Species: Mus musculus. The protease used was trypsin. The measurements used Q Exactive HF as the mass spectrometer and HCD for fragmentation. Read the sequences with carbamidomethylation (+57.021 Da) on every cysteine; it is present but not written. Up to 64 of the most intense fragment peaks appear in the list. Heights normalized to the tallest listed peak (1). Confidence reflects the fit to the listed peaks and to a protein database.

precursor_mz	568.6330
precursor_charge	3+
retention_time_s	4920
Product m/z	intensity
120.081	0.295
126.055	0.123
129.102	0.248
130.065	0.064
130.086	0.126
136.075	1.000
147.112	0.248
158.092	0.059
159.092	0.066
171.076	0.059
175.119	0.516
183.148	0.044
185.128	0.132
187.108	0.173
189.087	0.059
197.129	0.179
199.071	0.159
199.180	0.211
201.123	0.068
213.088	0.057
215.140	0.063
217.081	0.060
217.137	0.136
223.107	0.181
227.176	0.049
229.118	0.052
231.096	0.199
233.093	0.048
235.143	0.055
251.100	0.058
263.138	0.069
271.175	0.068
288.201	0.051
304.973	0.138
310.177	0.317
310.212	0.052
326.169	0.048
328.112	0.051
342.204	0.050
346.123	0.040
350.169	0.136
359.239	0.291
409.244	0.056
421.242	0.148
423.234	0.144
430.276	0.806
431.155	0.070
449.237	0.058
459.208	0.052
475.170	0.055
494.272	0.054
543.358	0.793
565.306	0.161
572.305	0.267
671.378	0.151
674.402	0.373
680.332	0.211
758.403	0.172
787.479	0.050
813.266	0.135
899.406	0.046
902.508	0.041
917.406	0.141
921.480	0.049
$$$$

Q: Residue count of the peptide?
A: Its length is 15 residues.

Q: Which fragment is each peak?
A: 158.092 is y1-NH3; 175.119 is y1; 199.180 is a2; 227.176 is b2; 271.175 is y2-NH3; 288.201 is y2; 328.112 is int DTE-H2O; 342.204 is b3; 346.123 is int DTE; 359.239 is y3; 430.276 is y4; 459.208 is int LDTE; 543.358 is y5; 674.402 is y6; 787.479 is y7; 899.406 is b8-H2O; 902.508 is y8; 917.406 is b8

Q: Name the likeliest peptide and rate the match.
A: LLDTEETDLMLAALR
Match confidence: firm
Further peaks fit a co-eluting peptide: ESYSVYVYK (2+), giving 147.112 is y1; 217.081 is b2; 310.177 is y2; 409.244 is y3; 572.305 is y4; 671.378 is y5; 758.403 is y6